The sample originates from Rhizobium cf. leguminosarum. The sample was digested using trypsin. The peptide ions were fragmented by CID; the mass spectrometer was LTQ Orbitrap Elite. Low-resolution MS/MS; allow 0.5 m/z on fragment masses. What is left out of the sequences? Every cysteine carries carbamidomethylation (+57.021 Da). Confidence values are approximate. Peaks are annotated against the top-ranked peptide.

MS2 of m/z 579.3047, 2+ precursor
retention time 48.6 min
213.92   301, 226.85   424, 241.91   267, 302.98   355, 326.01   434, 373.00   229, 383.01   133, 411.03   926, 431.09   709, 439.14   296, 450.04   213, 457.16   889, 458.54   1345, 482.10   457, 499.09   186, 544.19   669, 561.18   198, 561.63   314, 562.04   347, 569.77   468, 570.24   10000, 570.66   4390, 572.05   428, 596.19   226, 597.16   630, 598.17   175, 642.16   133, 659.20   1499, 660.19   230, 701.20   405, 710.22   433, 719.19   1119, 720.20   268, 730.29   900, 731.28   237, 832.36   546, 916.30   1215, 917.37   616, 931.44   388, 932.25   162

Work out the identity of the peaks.
241.91 [b2], 302.98 [y2], 411.03 [b3-NH3], 431.09 [y3], 458.54 [y7 2+], 482.10 [b4-NH3], 499.09 [b4], 544.19 [y4], 570.24 [prec-H2O 2+], 596.19 [b5-H2O], 597.16 [b5-NH3], 598.17 [b5-NH3 iso1], 642.16 [y5-NH3], 659.20 [y5], 660.19 [y5 iso1], 710.22 [b6-NH3], 730.29 [y6], 731.28 [y6 iso1], 916.30 [y7], 917.37 [y7 iso1]

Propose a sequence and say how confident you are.
QIWADLQQR
Match probability: 99%
Next best: none

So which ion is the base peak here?
It is prec-H2O 2+ at m/z 570.24: the whole peptide after loss of water.

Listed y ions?
y2, y3, y4, y5, y6 and y7.

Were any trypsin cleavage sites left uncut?
None present.